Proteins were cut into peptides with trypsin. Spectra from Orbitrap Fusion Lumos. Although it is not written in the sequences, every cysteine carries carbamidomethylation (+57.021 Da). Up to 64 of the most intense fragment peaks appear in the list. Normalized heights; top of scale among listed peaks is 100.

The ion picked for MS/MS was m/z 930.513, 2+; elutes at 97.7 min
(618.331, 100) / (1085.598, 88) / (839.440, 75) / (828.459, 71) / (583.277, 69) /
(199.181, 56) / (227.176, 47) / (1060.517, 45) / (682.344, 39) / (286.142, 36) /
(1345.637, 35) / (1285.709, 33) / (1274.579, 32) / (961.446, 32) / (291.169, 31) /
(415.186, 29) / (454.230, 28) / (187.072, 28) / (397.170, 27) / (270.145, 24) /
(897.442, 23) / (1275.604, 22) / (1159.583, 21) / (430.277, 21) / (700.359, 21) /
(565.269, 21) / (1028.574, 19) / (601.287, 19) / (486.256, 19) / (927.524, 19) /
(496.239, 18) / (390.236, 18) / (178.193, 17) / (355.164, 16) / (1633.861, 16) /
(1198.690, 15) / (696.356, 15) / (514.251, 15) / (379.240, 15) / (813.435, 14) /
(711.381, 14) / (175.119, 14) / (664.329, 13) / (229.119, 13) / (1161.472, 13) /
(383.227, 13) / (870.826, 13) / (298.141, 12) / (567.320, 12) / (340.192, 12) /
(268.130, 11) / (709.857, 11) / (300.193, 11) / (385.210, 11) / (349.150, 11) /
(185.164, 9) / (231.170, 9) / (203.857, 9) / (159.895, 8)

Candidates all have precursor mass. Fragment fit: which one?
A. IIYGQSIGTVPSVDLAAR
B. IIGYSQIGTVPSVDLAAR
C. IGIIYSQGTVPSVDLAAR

A: IIYGQSIGTVPSVDLAAR.

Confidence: 99%
Fragment assignments: 1085.598 y11, 828.459 y8, 199.181 a2, 227.176 b2, 1285.709 y13, 430.277 y4, 1028.574 y10, 927.524 y9, 390.236 b3, 1633.861 y16, 1198.690 y12, 175.119 y1, 383.227 internal VPSV, 385.210 internal TVPS, 349.150 internal YGQ